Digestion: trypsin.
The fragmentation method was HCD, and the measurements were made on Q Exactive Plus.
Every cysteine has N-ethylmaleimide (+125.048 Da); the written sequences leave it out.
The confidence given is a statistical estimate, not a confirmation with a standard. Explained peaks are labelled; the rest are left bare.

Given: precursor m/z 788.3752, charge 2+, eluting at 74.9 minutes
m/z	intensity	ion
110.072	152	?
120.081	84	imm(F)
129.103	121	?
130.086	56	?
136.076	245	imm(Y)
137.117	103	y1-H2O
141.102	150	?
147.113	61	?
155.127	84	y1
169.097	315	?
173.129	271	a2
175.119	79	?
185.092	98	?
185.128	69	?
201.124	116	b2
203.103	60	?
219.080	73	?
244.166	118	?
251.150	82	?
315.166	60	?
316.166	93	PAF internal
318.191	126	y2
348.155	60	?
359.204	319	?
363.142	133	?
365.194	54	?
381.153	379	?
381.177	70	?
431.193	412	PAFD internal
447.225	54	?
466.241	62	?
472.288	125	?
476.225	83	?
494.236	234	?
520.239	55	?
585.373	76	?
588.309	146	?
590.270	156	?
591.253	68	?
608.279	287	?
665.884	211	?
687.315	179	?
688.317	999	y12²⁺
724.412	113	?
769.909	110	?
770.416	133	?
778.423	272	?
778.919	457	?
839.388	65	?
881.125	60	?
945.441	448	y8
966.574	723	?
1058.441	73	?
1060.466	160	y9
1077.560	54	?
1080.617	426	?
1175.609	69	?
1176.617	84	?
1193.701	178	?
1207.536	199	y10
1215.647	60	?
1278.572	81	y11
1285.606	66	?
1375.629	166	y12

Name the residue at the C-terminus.
K (lysine).

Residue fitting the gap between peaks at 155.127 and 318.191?
For a gap of 163.064, the match is tyrosine (Y), with residue mass 163.063.

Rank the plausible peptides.
1. TVPAFDPAEQSDYK[Label:13C(6)15N(2)] 0.99

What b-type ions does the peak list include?
b2.

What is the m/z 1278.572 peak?
For m/z 1278.572, the assignment is y11: the last 11 residues (AFDPAEQSDYK), charge 1+.